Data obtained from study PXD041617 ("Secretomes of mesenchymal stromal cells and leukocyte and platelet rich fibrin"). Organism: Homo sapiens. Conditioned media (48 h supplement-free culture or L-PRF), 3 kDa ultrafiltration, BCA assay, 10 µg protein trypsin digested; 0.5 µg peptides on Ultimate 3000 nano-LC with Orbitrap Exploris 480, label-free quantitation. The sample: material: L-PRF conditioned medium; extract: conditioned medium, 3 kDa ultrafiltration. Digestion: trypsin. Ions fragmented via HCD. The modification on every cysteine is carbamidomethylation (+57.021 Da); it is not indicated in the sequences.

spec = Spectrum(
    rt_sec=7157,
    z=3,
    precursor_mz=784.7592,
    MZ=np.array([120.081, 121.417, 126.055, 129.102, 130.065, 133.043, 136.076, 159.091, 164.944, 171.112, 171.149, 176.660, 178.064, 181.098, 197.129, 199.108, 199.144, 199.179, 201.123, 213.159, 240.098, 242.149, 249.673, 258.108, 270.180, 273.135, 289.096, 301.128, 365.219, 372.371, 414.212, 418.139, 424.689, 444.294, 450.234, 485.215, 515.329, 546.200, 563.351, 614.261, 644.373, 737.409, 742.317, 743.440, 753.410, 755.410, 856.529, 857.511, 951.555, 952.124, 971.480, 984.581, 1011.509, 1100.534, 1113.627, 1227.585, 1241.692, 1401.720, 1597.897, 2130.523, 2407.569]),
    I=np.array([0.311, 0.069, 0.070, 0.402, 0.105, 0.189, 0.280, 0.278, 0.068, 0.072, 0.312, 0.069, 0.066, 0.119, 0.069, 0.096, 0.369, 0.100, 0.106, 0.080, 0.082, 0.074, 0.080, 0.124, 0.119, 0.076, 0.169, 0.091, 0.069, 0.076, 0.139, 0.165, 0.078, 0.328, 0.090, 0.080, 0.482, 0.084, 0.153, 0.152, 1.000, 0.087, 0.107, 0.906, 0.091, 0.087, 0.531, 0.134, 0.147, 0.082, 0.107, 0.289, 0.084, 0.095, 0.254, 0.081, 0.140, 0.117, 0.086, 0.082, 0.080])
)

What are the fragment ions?
444.294 [y4]; 515.329 [y5 +A]; 644.373 [y6 +E]; 743.440 [y7 +V]; 856.529 [y8 +L]; 984.581 [y9 +Q]; 1113.627 [y10 +E]; 1241.692 [y11 +Q]; 1401.720 [y12 +C]; 199.144 [b2 +VV]; 270.180 [b3 +A]; 951.555 [b10]; 213.159 [y2-H2O]; 563.351 [b6-H2O]; 737.409 [b8-H2O]; 171.149 [a2]; 171.112 [internal VA]; 181.098 [internal PT-H2O]; 197.129 [internal PV]; 199.108 [internal PT]; 201.123 [internal IS]; 240.098 [internal QE-H2O]; 242.149 [internal QL]; 258.108 [internal QE]; 289.096 [internal CQ]; 414.212 [internal EAGR]; 418.139 [internal CQE]; 485.215 [internal PVCQ]; 546.200 [internal CQEQ]; 614.261 [internal PVCQE]; 742.317 [internal PVCQEQ]; 133.043 [C(cam) immonium]

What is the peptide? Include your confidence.
VVAPTISSPVCQEQLVEAGRLV - 99%

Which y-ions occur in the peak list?
y4, y5, y6, y7, y8, y9, y10, y11 and y12.